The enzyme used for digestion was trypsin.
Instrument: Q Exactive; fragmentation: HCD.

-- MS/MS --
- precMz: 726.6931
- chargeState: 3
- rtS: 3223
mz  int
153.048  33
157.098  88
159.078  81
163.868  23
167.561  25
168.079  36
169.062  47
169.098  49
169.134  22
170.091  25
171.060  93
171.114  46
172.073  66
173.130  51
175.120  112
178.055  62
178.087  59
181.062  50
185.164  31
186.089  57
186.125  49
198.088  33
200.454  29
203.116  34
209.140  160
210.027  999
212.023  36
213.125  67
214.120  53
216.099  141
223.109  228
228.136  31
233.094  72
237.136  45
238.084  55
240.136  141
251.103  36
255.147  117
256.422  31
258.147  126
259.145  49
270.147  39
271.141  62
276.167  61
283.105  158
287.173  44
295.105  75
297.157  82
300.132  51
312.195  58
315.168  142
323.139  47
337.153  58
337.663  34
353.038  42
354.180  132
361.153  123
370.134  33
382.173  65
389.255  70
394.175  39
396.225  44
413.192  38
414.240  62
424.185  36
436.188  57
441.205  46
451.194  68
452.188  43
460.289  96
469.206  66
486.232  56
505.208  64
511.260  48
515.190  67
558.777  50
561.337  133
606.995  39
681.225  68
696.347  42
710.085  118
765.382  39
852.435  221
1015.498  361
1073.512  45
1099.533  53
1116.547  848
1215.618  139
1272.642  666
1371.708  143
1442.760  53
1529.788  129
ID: YSQGNVSAVGVTYD(-18.01)GHTALTR [0.85]
Formula: C94H144N28O32; Calculated mass: 2177.0501 Da; Share of listed intensity explained: 53%; Backbone bonds with an ion: 14 of 20; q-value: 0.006; Precursor neutral mass: 2177.057 Da; Residues whose order the peaks leave open: Y1-S2, Q3-G4, N5-V6, S7-A8, D14-H16
Peaks accounted for: 157.10 [int VG] | 159.08 [int SA] | 171.11 [int AV] | 172.07 [int GN] | 175.12 [y1] | 186.09 [int QG] | 186.13 [y3-18^2] | 198.09 [int SQ-18] | 214.12 [int NV] | 216.10 [int SQ] | 223.11 [a2] | 228.14 [int AVG] | 233.09 [b2-18] | 240.14 [int VSA-18] | 251.10 [b2] | 258.15 [int VSA] | 271.14 [int GNV] | 276.17 [y2] | 300.13 [int QGN] | 315.17 [int SAVG] | 361.15 [b3-18] | 389.26 [y3] | 436.19 [b4] | 460.29 [y4] | 558.78 [y10^2] | 561.34 [y5] | 852.44 [y8] | 1015.50 [y9] | 1116.55 [y10] | 1215.62 [y11] | 1272.64 [y12] | 1371.71 [y13] | 1529.79 [y15]